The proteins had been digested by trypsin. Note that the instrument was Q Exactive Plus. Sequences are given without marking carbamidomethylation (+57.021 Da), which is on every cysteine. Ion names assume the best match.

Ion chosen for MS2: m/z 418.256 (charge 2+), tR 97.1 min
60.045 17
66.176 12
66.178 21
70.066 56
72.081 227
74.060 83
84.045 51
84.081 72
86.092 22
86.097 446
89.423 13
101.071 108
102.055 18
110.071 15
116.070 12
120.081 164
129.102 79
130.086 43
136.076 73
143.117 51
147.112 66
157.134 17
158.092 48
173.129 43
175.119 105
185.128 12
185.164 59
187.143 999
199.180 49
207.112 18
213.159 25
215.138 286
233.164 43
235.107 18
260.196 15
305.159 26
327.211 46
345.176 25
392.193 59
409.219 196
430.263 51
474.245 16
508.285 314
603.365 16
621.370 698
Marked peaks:
y1 +R 175.119
y3 +SF 409.219
y4 +V 508.285
y5 +L 621.370
b2 +TL 215.138
y1-NH3 158.092
y2-NH3 305.159
y3-NH3 392.193
y5-H2O 603.365
a1 74.060
a2 187.143
internal LV-CO 185.164
internal SF-CO 207.112
internal LV 213.159
internal SF 235.107
imm(S) 60.045
imm(V) 72.081
imm(L/I) 86.097
imm(F) 120.081
Peptide: TLLVSFR (confidence 0.95)
Theoretical neutral mass: 834.4963 Da | Matched intensity: 79% | Backbone bonds with an ion: 4 of 6 | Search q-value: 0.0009